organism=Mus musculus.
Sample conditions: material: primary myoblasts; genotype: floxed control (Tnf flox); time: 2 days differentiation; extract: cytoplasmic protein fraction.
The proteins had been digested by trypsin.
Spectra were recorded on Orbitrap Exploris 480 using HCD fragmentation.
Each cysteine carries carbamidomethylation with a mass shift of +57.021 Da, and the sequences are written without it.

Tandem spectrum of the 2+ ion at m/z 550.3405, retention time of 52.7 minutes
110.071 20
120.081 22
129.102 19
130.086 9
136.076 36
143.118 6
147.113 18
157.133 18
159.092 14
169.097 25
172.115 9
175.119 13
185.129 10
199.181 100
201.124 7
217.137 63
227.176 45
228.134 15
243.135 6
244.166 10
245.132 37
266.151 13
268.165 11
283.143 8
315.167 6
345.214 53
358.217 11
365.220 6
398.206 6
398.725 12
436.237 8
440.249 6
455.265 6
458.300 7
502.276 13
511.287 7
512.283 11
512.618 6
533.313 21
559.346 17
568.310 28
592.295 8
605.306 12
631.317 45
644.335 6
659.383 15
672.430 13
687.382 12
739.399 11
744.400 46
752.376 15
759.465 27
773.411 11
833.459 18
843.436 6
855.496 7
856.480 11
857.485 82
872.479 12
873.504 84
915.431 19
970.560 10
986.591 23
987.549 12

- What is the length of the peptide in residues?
  Its length is 10 residues.

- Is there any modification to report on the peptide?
  The answer is no.

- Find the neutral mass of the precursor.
  By the relation M = (m/z − 1.00728) × 2, M is 1098.666 Da.

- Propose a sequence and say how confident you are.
  1. ILNSLTLPTK (99%)

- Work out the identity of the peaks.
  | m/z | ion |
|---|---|
| 199.181 | a2+ |
| 873.504 | y8+ |
| 345.214 | y3+ |
| 227.176 | b2+ |
| 759.465 | y7+ |
| 986.591 | y9+ |
| 129.102 | y1-H2O+ |
| 147.113 | y1+ |
| 559.346 | y5+ |
| 672.430 | y6+ |
| 856.480 | y8-NH3+ |
| 130.086 | y1-NH3+ |
| 855.496 | y8-H2O+ |
| 458.300 | y4+ |
| 315.167 | int. LNS |